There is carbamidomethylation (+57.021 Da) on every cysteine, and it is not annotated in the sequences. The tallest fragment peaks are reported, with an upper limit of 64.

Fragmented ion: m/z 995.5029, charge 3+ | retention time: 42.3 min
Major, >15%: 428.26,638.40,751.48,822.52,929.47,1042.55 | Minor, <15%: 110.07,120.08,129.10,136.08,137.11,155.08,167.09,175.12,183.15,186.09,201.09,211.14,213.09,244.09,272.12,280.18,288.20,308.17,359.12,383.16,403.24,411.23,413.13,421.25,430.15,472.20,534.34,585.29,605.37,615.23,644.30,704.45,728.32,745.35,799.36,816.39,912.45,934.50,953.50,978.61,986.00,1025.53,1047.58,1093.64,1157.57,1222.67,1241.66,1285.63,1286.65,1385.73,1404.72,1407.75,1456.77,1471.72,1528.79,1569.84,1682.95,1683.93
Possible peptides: {"(ac)-M(ox)TEFGNLALIDQDAGQEDGVAIPLPGVR": "90%"}
Modifications: acetylation on the N-terminus and oxidation on M1 | Formula: C129H206N34O45S | Error: +9.1 ppm | Share of listed intensity explained: 53% | Bond coverage: 9 of 27 | Neutral mass: 2983.487 Da
Assigned peaks:
| m/z | ion |
|---|---|
| 120.08 | immonium F |
| 155.08 | internal PG |
| 175.12 | y1 |
| 183.15 | internal IP-CO |
| 186.09 | internal GQ |
| 211.14 | internal IP |
| 244.09 | internal DQ |
| 272.12 | internal DGV |
| 359.12 | internal DQD |
| 411.23 | y4-NH3 |
| 428.26 | y4 |
| 430.15 | internal DQDA |
| 472.20 | internal IDQD |
| 638.40 | y6 |
| 751.48 | y7 |
| 822.52 | y8 |
| 978.61 | y10 |
| 1093.64 | y11 |
| 1222.67 | y12 |
| 1407.75 | y14 |

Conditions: Organism(s): Homo sapiens. Conditions of this sample: material: primary proximal tubular epithelial cells; method: SILAC spike-in (heavy reference), Q Exactive. Precursors were fragmented using HCD.